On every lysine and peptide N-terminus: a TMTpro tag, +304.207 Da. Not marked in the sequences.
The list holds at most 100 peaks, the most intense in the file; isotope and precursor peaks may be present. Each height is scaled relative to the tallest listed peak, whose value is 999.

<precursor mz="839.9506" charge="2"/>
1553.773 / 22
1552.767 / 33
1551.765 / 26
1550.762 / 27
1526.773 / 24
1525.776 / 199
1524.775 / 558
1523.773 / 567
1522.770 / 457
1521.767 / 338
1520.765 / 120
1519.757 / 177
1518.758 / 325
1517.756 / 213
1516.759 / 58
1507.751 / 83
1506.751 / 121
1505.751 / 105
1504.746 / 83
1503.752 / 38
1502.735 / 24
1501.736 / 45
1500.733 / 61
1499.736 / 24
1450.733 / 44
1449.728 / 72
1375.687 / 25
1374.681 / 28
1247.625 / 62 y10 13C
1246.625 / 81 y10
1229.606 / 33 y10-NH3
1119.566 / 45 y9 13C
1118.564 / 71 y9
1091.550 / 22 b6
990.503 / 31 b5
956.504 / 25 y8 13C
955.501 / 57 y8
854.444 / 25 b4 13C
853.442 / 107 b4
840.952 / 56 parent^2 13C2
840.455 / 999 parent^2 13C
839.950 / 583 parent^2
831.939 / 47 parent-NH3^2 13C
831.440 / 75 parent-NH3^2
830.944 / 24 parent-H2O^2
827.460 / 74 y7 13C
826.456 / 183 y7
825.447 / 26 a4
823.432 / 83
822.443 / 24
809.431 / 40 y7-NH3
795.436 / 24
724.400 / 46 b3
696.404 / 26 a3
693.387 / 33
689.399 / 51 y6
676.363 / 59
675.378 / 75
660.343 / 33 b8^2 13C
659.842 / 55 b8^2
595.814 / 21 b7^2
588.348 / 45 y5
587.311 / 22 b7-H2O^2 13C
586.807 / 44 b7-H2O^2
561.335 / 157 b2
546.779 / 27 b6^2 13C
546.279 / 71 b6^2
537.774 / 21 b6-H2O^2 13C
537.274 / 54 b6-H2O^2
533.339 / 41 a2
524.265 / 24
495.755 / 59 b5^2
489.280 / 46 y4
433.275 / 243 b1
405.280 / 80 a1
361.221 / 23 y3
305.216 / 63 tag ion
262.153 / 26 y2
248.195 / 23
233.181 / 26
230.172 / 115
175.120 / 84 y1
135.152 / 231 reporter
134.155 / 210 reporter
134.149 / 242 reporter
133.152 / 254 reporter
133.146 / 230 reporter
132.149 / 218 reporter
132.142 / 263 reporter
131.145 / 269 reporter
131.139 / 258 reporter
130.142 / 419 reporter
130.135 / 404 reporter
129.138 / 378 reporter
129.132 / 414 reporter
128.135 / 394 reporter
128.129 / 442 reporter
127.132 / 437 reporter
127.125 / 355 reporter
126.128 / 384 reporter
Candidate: QQYEHTVQVSR (confidence 99%)
PTMs: only the fixed ones
Formula: C66[13C]7H116N20[15N]2O23
Theoretical neutral mass: 1677.8759 Da
Backbone bonds with an ion: 10 of 10
Protein's organism: Mus musculus
Stretches of unproven order: none

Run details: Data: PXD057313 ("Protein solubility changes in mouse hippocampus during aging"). Sample: Mus musculus. Hippocampal tissue fractions run on short gels, in-gel trypsin digestion, TMT18-plex labelling, pooled, basic pH RP fractionation, nano C18 90 min gradient LC-MS/MS on Orbitrap Exploris 480, data-dependent HCD. Conditions of this sample: run type: fraction series; material: hippocampus; fraction: 27. Enzyme: trypsin. Fragmentation was carried out by HCD, with Orbitrap Exploris 480 as the instrument.